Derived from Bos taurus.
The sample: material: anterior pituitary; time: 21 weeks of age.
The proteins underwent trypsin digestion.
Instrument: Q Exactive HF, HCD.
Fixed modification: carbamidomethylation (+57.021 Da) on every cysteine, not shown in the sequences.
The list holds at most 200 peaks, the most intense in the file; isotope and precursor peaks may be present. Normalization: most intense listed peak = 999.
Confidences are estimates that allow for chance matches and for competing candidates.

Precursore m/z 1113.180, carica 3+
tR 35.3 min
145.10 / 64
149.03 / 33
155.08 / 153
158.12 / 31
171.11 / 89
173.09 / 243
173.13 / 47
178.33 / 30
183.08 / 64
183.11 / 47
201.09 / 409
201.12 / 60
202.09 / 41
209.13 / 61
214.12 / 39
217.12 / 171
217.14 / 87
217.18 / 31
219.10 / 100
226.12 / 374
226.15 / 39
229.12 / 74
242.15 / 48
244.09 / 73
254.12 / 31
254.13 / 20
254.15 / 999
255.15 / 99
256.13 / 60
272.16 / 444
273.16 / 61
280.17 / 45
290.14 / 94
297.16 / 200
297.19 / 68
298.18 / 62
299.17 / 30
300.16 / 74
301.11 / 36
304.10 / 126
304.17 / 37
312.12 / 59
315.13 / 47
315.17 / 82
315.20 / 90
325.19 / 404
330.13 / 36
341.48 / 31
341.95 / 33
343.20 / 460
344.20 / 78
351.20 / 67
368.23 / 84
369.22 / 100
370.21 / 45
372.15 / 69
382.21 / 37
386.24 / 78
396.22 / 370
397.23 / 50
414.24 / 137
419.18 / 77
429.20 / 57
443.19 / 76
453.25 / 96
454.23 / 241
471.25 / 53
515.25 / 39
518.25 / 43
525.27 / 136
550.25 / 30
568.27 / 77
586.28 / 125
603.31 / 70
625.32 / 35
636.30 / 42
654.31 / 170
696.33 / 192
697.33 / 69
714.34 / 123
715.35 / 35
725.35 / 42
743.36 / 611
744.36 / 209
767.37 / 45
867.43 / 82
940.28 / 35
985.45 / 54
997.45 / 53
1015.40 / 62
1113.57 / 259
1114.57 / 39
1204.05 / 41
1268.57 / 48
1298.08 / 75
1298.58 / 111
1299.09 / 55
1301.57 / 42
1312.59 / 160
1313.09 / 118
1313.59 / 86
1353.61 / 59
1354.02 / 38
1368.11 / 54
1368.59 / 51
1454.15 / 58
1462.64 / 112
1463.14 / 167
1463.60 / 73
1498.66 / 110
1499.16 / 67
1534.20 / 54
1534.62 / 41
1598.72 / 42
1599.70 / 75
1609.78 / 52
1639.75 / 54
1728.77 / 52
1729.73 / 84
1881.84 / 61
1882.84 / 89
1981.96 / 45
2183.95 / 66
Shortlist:
1) ATVAAGDQPADAEMRDEPKNDVAGGQPQVEAEA: 99%
Modified residues: none | Monoisotopic mass: 3336.5164 Da | From protein: Peptidyl-prolyl cis-trans isomerase FKBP4 (FKBP4, Q9TRY0) | Protein positions: 427-459 | Neutral mass: 3336.518 Da | Stretches of unproven order: A1-T2, P9-D11, A12-D16, P18-A23, G24-Q26, P27-Q28, E32-A33
Identified fragments: 145.10: a2, 155.08: b2-H2O, 171.11: int(VA), 173.09: b2, 173.13: int(TV-CO), 183.11: int(TV-H2O), 201.09: y2-H2O, 201.12: int(TV), 202.09: y2-H2O isotope, 219.10: y2, 226.12: int(QP), 226.15: int(PK), 229.12: int(VE), 242.15: int(VAA), 244.09: int(DQ), 254.15: b3-H2O, 255.15: b3-H2O isotope, 272.16: b3, 273.16: b3 isotope, 290.14: y3, 297.16: int(QPA), 299.17: int(VAAG), 300.16: int(VEA), 301.11: int(GDQ), 312.12: int(EAE-H2O), 315.13: int(AAGD), 315.20: a4, 325.19: b4-H2O, 330.13: int(EAE), 343.20: b4, 344.20: b4 isotope, 372.15: int(AGDQ), 386.24: a5, 396.22: b5-H2O, 397.23: b5-H2O isotope, 414.24: b5, 419.18: y4, 429.20: int(VEAE), 453.25: b6-H2O, 454.23: int(PQVE), 471.25: b6, 518.25: y5, 525.27: int(PQVEA), 568.27: b7-H2O, 586.28: b7, 654.31: int(PQVEAE), 696.33: b8-H2O, 697.33: b8-H2O isotope, 714.34: b8, 725.35: y7-H2O, 743.36: y7, 744.36: y7 isotope, 985.45: y10, 997.45: b11, 1298.08: b26++, 1298.58: b26++ isotope, 1299.09: b26++ 2nd isotope, 1312.59: y25++, 1313.09: y25++ isotope, 1313.59: y25++ 2nd isotope, 1368.11: y26-NH3++, 1454.15: y28-NH3++, 1462.64: y28++, 1463.14: y28++ isotope, 1599.70: b16, 1609.78: y16